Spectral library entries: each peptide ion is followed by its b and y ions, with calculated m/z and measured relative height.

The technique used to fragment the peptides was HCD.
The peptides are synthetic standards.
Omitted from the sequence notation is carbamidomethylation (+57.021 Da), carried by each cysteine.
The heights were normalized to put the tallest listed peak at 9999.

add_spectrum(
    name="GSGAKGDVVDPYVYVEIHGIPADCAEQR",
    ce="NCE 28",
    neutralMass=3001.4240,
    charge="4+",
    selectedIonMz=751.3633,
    peaks={145.061: (198, "b(2)"), 175.119: (227, "y(1)"), 303.178: (1060, "y(2)"), 401.214: (221, "b(5)"), 432.220: (246, "y(3)"), 443.717: (951, "b(10)²⁺"), 458.236: (248, "b(6)"), 473.706: (5029, "y(8)²⁺"), 492.243: (2893, "b(11)²⁺"), 503.257: (545, "y(4)"), 573.263: (865, "b(7)"), 573.775: (616, "b(12)²⁺"), 623.309: (352, "b(13)²⁺"), 627.288: (1244, "y(11)²⁺"), 663.288: (1972, "y(5)"), 672.331: (4238, "b(8)"), 683.830: (636, "y(12)²⁺"), 706.342: (1445, "y(18)³⁺"), 742.379: (1357, "b(22)³⁺"), 748.352: (624, "y(13)²⁺"), 754.375: (203, "b(15)²⁺"), 771.400: (3220, "b(9)"), 778.315: (1199, "y(6)"), 797.886: (1788, "y(14)²⁺"), 849.352: (1007, "y(7)"), 879.417: (6357, "y(15)²⁺"), 886.427: (8241, "b(10)"), 928.952: (3381, "y(16)²⁺"), 946.405: (9999, "y(8)"), 972.479: (1970, "b(19)²⁺"), 1010.483: (1761, "y(17)²⁺"), 1029.021: (1097, "b(20)²⁺"), 1059.010: (2717, "y(18)²⁺"), 1059.489: (4572, "y(9)"), 1116.510: (4419, "y(10)"), 1116.523: (4419, "y(19)²⁺"), 1146.543: (1460, "b(12)"), 1245.611: (300, "b(13)"), 1253.569: (1859, "y(11)")}
)

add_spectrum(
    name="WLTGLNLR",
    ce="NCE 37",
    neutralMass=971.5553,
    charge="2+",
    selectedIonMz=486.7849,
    peaks={175.119: (1605, "y(1)"), 258.169: (25, "y(4)²⁺"), 288.203: (459, "y(2)"), 300.171: (538, "b(2)"), 401.218: (98, "b(3)"), 402.246: (685, "y(3)"), 515.330: (609, "y(4)"), 572.352: (2883, "y(5)"), 673.399: (9999, "y(6)"), 786.483: (3364, "y(7)")}
)

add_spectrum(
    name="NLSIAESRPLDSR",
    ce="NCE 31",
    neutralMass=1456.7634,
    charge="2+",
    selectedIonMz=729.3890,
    peaks={175.119: (383, "y(1)"), 228.134: (662, "b(2)"), 262.151: (9999, "y(2)"), 315.166: (219, "b(3)"), 377.178: (100, "y(3)"), 415.728: (607, "y(7)²⁺"), 428.250: (62, "b(4)"), 499.287: (63, "b(5)"), 515.767: (79, "y(9)²⁺"), 572.309: (56, "y(10)²⁺"), 587.315: (648, "y(5)"), 615.826: (200, "y(11)²⁺"), 628.330: (69, "b(6)"), 672.367: (71, "y(12)²⁺"), 715.362: (98, "b(7)"), 830.448: (215, "y(7)"), 871.463: (413, "b(8)"), 959.490: (47, "y(8)"), 1030.528: (58, "y(9)"), 1081.600: (50, "b(10)"), 1196.627: (5663, "b(11)"), 1230.644: (45, "y(11)")}
)

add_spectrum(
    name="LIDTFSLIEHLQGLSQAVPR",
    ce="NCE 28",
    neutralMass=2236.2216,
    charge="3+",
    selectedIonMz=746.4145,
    peaks={175.119: (157, "y(1)"), 227.175: (2968, "b(2)"), 272.172: (1494, "y(2)"), 342.202: (1123, "b(3)"), 371.240: (383, "y(3)"), 442.277: (347, "y(4)"), 443.250: (654, "b(4)"), 570.336: (260, "y(5)"), 590.318: (234, "b(5)"), 603.341: (663, "y(11)²⁺"), 657.368: (695, "y(6)"), 667.862: (463, "y(12)²⁺"), 677.350: (263, "b(6)"), 724.404: (908, "y(13)²⁺"), 734.396: (265, "b(13)²⁺"), 780.946: (943, "y(14)²⁺"), 824.462: (3227, "y(15)²⁺"), 827.473: (923, "y(8)"), 897.997: (2364, "y(16)²⁺"), 898.483: (1903, "b(16)²⁺"), 948.521: (1985, "y(17)²⁺"), 955.532: (731, "y(9)"), 1006.034: (9999, "y(18)²⁺"), 1062.576: (682, "y(19)²⁺"), 1068.616: (478, "y(10)"), 1205.675: (334, "y(11)"), 1334.718: (424, "y(12)")}
)

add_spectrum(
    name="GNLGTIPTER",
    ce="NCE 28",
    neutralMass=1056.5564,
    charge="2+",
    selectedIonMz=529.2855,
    peaks={172.072: (4360, "b(2)"), 175.119: (471, "y(1)"), 285.156: (1243, "b(3)"), 342.177: (287, "b(4)"), 405.209: (111, "y(3)"), 443.225: (285, "b(5)"), 443.753: (305, "y(8)²⁺"), 502.262: (9999, "y(4)"), 556.309: (115, "b(6)"), 615.346: (2497, "y(5)"), 716.394: (2597, "y(6)"), 773.415: (8153, "y(7)"), 886.499: (1438, "y(8)")}
)

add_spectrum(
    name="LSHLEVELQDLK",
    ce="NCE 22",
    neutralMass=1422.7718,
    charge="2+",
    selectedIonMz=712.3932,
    peaks={147.113: (553, "y(1)"), 260.197: (1503, "y(2)"), 338.182: (2163, "b(3)"), 375.224: (547, "y(3)"), 451.266: (1693, "b(4)"), 503.282: (565, "y(4)"), 525.285: (117, "b(9)²⁺"), 580.309: (1380, "b(5)"), 582.798: (170, "b(10)²⁺"), 612.335: (9999, "y(10)²⁺"), 616.366: (665, "y(5)"), 655.851: (1999, "y(11)²⁺"), 679.377: (954, "b(6)"), 745.409: (1175, "y(6)"), 808.420: (703, "b(7)"), 844.477: (1703, "y(7)"), 921.504: (526, "b(8)"), 973.520: (3652, "y(8)"), 1049.563: (546, "b(9)"), 1086.604: (2561, "y(9)"), 1164.589: (1494, "b(10)"), 1223.663: (152, "y(10)"), 1277.674: (614, "b(11)")}
)

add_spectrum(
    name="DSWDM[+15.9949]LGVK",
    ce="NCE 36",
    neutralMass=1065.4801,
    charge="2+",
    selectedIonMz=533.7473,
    peaks={147.113: (3772, "y(1)"), 203.066: (1794, "b(2)"), 246.181: (1265, "y(2)"), 303.203: (4196, "y(3)"), 389.146: (281, "b(3)"), 416.287: (3152, "y(4)"), 432.718: (156, "y(7)²⁺"), 504.173: (268, "b(4)"), 563.322: (2917, "y(5)"), 678.349: (9999, "y(6)"), 864.428: (2602, "y(7)")}
)

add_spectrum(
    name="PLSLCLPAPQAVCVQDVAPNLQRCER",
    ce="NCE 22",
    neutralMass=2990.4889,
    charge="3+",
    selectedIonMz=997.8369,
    peaks={175.119: (114, "y(1)"), 211.144: (699, "b(2)"), 298.176: (823, "b(3)"), 411.260: (760, "b(4)"), 536.769: (148, "y(8)²⁺"), 571.291: (1299, "b(5)"), 572.288: (414, "y(9)²⁺"), 621.822: (448, "y(10)²⁺"), 679.336: (61, "y(11)²⁺"), 684.375: (3886, "b(6)"), 781.428: (82, "b(7)"), 792.899: (42, "y(13)²⁺"), 852.465: (478, "b(8)"), 872.914: (127, "y(14)²⁺"), 922.449: (83, "y(15)²⁺"), 957.967: (109, "y(16)²⁺"), 1070.523: (1354, "y(18)²⁺"), 1106.042: (335, "y(19)²⁺"), 1154.568: (9999, "y(20)²⁺"), 1211.110: (1267, "y(21)²⁺"), 1242.637: (92, "y(10)"), 1291.125: (1371, "y(22)²⁺"), 1347.667: (417, "y(23)²⁺"), 1391.183: (850, "y(24)²⁺"), 1447.725: (61, "y(25)²⁺")}
)